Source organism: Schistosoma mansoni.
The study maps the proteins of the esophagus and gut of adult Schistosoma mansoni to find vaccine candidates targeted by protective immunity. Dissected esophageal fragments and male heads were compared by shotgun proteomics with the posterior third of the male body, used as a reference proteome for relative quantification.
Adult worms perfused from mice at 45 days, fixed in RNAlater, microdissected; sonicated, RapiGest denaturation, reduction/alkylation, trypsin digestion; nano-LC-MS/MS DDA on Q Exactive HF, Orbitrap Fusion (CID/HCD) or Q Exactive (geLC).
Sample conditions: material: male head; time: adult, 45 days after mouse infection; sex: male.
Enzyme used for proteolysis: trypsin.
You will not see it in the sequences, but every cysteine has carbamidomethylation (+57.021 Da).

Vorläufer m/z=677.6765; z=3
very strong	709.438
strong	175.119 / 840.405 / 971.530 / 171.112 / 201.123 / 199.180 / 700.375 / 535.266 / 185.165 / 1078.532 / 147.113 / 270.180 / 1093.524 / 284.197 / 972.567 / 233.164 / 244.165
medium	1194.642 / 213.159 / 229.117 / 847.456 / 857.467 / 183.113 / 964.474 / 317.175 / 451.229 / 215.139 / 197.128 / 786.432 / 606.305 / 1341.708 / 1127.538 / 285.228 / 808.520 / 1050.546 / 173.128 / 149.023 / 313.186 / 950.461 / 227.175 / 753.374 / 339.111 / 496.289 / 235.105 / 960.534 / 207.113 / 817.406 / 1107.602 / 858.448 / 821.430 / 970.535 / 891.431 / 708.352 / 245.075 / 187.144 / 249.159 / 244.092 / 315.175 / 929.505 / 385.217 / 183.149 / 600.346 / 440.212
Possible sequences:
  GRPYYALEGAISFAGATMR - near certain, 99%
Elemental formula: C91H139N25O26S
Matched intensity: 19%
Bond coverage: 9 of 18
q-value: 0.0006
Fragment annotation:
y1 175.119
y5 535.266
y6 606.305
y7 753.374
y8 840.405
b6 708.352
b7 821.430
b8 950.461
b10 1078.532
b4-NH3(2+) 229.117